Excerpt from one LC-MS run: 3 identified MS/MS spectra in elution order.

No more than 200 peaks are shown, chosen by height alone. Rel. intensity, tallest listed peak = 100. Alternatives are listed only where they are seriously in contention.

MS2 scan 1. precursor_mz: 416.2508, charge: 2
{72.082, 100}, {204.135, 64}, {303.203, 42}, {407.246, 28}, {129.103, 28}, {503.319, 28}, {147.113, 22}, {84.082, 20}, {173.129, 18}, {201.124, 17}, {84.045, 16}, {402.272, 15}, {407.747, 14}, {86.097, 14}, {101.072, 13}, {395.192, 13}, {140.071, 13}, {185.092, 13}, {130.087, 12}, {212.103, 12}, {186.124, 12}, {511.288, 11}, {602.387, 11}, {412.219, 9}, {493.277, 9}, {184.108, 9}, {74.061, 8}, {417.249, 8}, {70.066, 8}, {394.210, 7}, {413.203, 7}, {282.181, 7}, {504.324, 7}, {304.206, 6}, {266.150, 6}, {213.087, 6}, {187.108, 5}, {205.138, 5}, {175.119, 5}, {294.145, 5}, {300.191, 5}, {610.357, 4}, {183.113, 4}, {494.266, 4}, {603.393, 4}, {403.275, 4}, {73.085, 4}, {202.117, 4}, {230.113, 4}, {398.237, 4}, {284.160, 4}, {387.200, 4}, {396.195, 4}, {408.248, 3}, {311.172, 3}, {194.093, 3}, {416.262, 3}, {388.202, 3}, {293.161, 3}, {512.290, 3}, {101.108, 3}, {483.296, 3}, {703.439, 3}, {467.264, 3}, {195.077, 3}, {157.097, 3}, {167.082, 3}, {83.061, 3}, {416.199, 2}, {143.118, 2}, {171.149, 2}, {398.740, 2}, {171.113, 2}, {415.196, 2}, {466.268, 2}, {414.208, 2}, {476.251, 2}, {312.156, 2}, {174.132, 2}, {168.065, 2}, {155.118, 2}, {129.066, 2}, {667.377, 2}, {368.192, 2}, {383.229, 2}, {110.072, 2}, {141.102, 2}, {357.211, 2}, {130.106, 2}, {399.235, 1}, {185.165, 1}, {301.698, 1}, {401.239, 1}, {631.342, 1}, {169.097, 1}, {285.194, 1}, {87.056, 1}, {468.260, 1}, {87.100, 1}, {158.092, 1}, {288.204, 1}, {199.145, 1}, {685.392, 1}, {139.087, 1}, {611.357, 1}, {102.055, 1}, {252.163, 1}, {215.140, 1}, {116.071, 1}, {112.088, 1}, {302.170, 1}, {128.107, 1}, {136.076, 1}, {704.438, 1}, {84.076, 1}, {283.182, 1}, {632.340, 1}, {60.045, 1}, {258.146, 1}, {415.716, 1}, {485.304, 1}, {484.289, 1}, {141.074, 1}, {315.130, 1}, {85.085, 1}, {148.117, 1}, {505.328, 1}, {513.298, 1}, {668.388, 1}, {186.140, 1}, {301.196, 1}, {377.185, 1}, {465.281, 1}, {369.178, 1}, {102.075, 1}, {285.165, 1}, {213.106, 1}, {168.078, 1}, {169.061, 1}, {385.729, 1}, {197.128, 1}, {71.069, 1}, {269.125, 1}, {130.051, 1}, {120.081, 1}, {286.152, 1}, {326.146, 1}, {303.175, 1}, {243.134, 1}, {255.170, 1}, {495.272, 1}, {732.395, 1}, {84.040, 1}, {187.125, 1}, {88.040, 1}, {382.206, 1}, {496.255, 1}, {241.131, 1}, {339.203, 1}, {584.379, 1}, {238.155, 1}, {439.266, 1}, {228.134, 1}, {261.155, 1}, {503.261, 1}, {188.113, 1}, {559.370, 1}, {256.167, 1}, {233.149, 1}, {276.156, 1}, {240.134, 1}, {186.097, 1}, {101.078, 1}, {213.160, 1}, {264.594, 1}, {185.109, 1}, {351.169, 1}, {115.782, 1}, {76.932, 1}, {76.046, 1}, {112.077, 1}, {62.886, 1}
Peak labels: y1 +K 147.113 | y2 +G 204.135 | y3 +V 303.203 | y4 +V 402.272 | y5 +T 503.319 | y5²⁺ 252.163 | y6 +V 602.387 | y6²⁺ 301.698 | y7 +T 703.439 | b2 +QT 230.113 | b7 685.392 | y1-H2O 129.103 | y1-NH3 130.087 | y2-H2O 186.124 | y2-NH3 187.108 | y3-H2O 285.194 | y5-H2O 485.304 | y6-H2O 584.379 | b2-H2O 212.103 | b2-NH3 213.087 | b3-H2O 311.172 | b3-NH3 312.156 | b4-H2O 412.219 | b4-NH3 413.203 | b5-H2O 511.288 | b6-H2O 610.357 | b7-H2O 667.377 | a1 101.072 | a2 202.117 | parent-H2O²⁺ 407.246 | int(VG) 157.097 | int(VV-CO) 171.149 | int(TV-CO) 173.129 | int(TV-H2O) 183.113 | int(VV) 199.145 | int(TV) 201.124 | int(VVG) 256.167 | int(VTV-H2O) 282.181 | int(TVT-H2O) 284.160 | int(VTV) 300.191 | int(TVT) 302.170 | int(TVVG) 357.211 | int(TVTV) 401.239 | immonium V 72.082 | immonium T 74.061 | immonium Q-NH3 84.045 | immonium K-NH3 84.082 | immonium K 101.108 | immonium V isotope 73.085 | immonium K-NH3 isotope 85.085 | y1-H2O isotope 130.106 | y1 isotope 148.117 | int(TV-CO) isotope 174.132 | y2-H2O isotope 187.125 | y2-NH3 isotope 188.113 | y2 isotope 205.138 | b2-H2O isotope 213.106 | int(VTV-H2O) isotope 283.182 | int(TVT-H2O) isotope 285.165 | int(VTV) isotope 301.196 | y3 isotope 304.206 | y4 isotope 403.275 | parent-H2O²⁺ isotope 407.747 | parent-H2O²⁺ 2nd isotope 408.248 | b4-NH3 isotope 414.208 | y5 isotope 504.324 | y5 2nd isotope 505.328 | b5-H2O isotope 512.290 | y6 isotope 603.393 | b6-H2O isotope 611.357 | y7 isotope 704.438
Peptide call: QTVTVVGK [99%]
Molecular formula: C36H66N10O12
Cleavages seen: 7 of 7

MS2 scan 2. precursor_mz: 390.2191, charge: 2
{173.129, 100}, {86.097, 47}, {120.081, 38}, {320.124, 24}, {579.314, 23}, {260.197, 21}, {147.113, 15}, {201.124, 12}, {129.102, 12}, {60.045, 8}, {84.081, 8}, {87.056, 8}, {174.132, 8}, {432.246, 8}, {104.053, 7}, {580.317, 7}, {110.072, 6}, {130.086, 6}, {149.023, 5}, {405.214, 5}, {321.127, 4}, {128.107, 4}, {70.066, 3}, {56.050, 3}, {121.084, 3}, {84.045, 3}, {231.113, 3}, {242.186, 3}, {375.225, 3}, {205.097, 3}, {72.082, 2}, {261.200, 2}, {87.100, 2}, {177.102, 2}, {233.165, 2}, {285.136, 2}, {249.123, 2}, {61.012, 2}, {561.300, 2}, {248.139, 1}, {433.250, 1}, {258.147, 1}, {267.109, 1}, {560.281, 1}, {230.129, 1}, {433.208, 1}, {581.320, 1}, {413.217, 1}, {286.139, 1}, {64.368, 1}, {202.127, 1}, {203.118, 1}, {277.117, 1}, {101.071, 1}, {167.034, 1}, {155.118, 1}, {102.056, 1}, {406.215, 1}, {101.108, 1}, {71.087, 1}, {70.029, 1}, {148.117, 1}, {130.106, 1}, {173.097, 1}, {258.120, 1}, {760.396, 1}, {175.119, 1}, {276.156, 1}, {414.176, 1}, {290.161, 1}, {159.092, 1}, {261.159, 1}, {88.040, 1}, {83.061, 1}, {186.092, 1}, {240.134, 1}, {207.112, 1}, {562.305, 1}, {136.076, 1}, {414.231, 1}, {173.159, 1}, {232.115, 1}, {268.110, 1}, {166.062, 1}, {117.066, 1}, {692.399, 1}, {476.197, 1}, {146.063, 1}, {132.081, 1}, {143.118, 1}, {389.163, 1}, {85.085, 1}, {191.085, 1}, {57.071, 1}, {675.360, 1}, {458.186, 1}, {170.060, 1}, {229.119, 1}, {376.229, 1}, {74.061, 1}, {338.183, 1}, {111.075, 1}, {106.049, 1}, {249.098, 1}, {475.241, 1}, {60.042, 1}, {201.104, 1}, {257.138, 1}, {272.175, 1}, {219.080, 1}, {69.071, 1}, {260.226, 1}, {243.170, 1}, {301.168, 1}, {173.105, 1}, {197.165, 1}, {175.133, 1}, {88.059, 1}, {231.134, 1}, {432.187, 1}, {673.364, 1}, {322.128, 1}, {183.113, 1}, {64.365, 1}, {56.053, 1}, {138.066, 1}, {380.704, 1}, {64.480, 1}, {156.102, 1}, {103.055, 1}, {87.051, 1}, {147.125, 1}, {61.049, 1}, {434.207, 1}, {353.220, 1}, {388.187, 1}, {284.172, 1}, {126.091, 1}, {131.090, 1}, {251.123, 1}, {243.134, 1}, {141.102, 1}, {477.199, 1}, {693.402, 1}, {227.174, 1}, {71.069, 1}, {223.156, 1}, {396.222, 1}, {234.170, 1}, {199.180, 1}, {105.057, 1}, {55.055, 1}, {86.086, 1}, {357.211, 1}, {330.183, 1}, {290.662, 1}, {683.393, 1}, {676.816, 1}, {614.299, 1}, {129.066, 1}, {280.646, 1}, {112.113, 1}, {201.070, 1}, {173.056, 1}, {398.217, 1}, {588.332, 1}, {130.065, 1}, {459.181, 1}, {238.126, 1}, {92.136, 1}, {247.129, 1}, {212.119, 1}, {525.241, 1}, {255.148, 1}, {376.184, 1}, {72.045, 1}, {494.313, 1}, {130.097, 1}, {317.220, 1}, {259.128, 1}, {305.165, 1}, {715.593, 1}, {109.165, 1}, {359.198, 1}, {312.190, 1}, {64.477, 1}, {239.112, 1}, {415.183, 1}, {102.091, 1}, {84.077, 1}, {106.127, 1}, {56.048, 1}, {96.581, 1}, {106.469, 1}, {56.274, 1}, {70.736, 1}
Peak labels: y1 +K 147.113 | y2 +L 260.197 | y3 +D 375.225 | y4 +G 432.246 | y5 +F 579.314 | y5²⁺ 290.161 | y6 +L 692.399 | b2 +SL 201.124 | b4 +FG 405.214 | y1-H2O 129.102 | y1-NH3 130.086 | y2-H2O 242.186 | y2-NH3 243.170 | y3-H2O 357.211 | y4-H2O 414.231 | y5-H2O 561.300 | b2-H2O 183.113 | b3-H2O 330.183 | a1 60.045 | a2 173.129 | int(GD) 173.056 | int(FG-CO) 177.102 | int(FG) 205.097 | int(DL) 229.119 | int(LF-CO) 233.165 | int(LF) 261.159 | int(GDL) 286.139 | int(FGD) 320.124 | int(LFGD) 433.208 | immonium K-NH3 84.081 | immonium L/I 86.097 | immonium D 88.040 | immonium K 101.108 | immonium F 120.081 | a1 isotope 61.049 | immonium K-NH3 isotope 85.085 | immonium L/I isotope 87.100 | immonium F isotope 121.084 | y1-NH3 isotope 131.090 | y1 isotope 148.117 | a2 isotope 174.132 | a2 2nd isotope 175.133 | b2 isotope 202.127 | int(LF-CO) isotope 234.170 | y2 isotope 261.200 | y5²⁺ isotope 290.662 | int(FGD) isotope 321.127 | int(FGD) 2nd isotope 322.128 | y3 isotope 376.229 | b4 isotope 406.215 | y4 isotope 433.250 | int(LFGD) isotope 434.207 | y5-H2O isotope 562.305 | y5 isotope 580.317 | y5 2nd isotope 581.320 | y6 isotope 693.402
Peptide call: SLFGDLK [98%]
Molecular formula: C36H58N8O11
Cleavages seen: 6 of 6

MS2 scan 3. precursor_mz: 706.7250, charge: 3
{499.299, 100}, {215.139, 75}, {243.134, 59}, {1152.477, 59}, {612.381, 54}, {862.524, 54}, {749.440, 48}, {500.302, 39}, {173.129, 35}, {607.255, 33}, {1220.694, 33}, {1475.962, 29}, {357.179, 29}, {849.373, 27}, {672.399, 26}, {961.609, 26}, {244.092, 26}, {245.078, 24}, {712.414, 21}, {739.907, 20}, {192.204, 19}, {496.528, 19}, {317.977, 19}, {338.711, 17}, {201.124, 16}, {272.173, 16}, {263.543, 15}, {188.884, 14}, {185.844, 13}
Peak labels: y4 499.299 | y5 +I 612.381 | y6 +H 749.440 | y7 +L 862.524 | y10 +QMV 1220.694 | b2 +EL 243.134 | a2 215.139 | int(EN) 244.092 | int(LEN) 357.179 | y4 isotope 500.302
Peptide call: ELLENWLQMVLHIPINR [90%]
Molecular formula: C97H156N26O25S
Cleavages seen: 6 of 16

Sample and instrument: Enzyme: trypsin. Which fragmentation method? HCD.